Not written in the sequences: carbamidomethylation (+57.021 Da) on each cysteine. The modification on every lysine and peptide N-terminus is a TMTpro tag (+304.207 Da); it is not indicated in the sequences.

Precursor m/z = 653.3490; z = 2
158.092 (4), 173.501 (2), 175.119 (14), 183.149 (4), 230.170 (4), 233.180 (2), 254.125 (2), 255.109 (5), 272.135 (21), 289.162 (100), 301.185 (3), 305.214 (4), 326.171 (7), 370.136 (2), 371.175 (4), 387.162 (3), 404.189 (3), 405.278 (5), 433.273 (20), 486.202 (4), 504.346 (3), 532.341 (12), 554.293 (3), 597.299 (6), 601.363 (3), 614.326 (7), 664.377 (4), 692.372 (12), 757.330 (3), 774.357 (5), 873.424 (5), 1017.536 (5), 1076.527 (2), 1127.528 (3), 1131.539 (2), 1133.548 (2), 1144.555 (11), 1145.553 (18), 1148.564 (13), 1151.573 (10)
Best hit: QVCPLDNR [99%]
Modifications: only the fixed ones
Formula: C48[13C]7H93N15[15N]2O17S
Monoisotopic mass: 1304.6832 Da
Precursor error: +0.2 ppm
Measured neutral mass: 1304.683 Da
Order not fixed by the main ion series: P4-L5
Assignments:
289.162 y2
272.135 y2-17
433.273 b1
175.119 y1
692.372 b3
532.341 b2
614.326 y5
326.171 int PLD
597.299 y5-17
873.424 y7
405.278 a1
774.357 y6
1017.536 b6
664.377 a3
371.175 int CPL
158.092 y1-17
305.214 cleaved tag
486.202 int CPLD
387.162 y3-17
404.189 y3
504.346 a2
757.330 y6-17

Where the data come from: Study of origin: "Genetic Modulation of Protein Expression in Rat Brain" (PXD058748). The biological material was derived from Rattus norvegicus. Sample details: material: whole brain. enzyme=trypsin. Run on Orbitrap Fusion, fragmented with HCD.